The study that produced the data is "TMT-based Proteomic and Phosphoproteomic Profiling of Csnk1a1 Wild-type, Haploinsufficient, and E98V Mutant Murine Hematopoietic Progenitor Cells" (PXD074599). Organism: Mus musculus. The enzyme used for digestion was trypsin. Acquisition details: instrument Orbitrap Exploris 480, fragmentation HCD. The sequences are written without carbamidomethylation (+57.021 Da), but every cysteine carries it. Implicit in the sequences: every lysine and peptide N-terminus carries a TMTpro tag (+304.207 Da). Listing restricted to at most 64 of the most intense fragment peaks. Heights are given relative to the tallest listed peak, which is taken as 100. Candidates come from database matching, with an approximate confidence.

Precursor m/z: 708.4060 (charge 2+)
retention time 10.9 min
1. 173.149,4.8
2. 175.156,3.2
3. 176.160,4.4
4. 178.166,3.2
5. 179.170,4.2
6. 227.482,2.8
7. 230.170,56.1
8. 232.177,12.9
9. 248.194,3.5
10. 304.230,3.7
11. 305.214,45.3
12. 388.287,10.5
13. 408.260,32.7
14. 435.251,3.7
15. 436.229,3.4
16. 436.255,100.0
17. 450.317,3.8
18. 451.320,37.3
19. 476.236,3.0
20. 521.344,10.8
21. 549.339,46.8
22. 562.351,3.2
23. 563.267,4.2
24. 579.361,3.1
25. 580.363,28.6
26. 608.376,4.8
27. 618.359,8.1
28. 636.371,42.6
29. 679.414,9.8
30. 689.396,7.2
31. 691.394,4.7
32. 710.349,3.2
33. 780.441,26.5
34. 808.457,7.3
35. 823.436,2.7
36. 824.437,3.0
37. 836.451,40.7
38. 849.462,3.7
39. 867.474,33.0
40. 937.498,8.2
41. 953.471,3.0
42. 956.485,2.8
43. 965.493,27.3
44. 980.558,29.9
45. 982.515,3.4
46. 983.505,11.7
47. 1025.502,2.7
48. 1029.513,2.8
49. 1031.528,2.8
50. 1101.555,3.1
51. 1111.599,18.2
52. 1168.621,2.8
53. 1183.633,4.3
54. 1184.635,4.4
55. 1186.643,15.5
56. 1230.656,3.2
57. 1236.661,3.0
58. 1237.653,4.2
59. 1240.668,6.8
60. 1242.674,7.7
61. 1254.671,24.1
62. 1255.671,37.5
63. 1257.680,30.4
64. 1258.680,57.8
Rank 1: MLSAEEK
Confidence: 0.95
PTMs: only the fixed ones
Precursor error: -0.9 ppm
Matched intensity: 58%
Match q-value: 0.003
Protein's organism: Bos taurus
Observed mass: 1414.797 Da
Stretches of unproven order: A4-E5
Peak assignments:
- intact tag, 305.214
- a1, 408.260
- b1, 436.255
- y1, 451.320
- a2, 521.344
- b2, 549.339
- y2-H2O, 562.351
- y2, 580.363
- a3, 608.376
- b3-H2O, 618.359
- b3, 636.371
- b4-H2O, 689.396
- y3-H2O, 691.394
- y4, 780.441
- a5, 808.457
- b5, 836.451
- y5-H2O, 849.462
- y5, 867.474
- a6, 937.498
- b6, 965.493
- y6, 980.558